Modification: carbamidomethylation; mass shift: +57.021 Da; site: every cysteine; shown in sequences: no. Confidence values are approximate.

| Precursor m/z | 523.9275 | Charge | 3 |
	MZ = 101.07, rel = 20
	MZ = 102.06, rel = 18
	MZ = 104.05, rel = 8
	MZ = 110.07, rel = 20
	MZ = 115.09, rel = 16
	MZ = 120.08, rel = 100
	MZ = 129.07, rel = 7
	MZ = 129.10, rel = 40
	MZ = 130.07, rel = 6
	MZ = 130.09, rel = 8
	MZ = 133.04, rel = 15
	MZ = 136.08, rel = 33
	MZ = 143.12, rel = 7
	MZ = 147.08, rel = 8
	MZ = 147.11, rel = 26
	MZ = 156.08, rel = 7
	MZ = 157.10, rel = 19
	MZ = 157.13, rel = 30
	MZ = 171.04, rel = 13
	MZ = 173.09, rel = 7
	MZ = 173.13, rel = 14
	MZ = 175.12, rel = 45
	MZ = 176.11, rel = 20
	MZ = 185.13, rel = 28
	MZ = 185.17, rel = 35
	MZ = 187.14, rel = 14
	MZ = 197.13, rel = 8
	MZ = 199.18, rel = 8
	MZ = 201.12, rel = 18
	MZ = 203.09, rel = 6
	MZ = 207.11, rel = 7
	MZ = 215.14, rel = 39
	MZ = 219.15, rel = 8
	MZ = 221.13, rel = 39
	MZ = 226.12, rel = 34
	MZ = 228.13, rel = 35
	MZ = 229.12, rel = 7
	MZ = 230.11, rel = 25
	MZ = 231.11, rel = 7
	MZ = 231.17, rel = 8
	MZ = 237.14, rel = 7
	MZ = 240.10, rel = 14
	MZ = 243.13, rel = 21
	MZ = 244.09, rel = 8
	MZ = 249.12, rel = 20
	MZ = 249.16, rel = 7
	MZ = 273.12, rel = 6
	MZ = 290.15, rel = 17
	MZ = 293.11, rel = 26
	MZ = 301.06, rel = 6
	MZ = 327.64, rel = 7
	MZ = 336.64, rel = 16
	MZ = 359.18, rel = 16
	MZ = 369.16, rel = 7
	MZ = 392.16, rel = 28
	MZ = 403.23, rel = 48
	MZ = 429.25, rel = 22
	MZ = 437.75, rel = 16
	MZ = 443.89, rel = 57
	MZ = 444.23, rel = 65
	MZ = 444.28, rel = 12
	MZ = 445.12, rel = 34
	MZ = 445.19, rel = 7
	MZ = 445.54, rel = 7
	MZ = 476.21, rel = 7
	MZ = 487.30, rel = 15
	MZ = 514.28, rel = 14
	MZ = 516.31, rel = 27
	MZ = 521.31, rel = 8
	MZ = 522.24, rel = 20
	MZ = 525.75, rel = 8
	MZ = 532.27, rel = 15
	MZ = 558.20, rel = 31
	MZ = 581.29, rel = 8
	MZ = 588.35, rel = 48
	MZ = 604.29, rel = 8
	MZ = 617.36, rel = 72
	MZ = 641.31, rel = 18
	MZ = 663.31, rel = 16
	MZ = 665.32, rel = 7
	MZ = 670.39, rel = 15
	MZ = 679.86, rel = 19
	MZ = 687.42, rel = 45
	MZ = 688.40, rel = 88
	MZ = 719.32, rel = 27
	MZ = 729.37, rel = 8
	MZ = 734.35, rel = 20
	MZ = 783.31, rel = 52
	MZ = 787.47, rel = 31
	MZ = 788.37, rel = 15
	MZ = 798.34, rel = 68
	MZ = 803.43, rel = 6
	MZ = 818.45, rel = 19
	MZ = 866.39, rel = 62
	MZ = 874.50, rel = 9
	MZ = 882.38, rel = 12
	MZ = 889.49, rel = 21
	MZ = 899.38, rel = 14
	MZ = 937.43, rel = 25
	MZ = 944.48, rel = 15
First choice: GHEM[Oxidation]SPQVATLIDR
Posterior probability: 99%
Molecular formula: C65H108N20O23S
Calculated mass: 1568.7617 Da
Bonds covered: 8 of 13
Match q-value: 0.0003
Residues the ladder does not order: G1-S5, P6-Q7
Assignments: 101.07 imm Q, 102.06 imm E, 104.05 imm M, 110.07 imm H, 175.12 y1, 273.12 y2-NH3, 290.15 y2, 392.16 b7++, 403.23 y3, 516.31 y4, 558.20 b5, 617.36 y5, 670.39 y6-H2O, 688.40 y6, 719.32 b7-CH4SO, 783.31 b7, 787.47 y7, 882.38 b8

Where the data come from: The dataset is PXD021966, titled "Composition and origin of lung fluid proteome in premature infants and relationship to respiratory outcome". Sample: Homo sapiens. Conditions of this sample: material: tracheal aspirate; clinical group: intubated premature infant with lung injury. Peptides were generated by digestion with trypsin. Instrument: Q Exactive (fragmentation by HCD).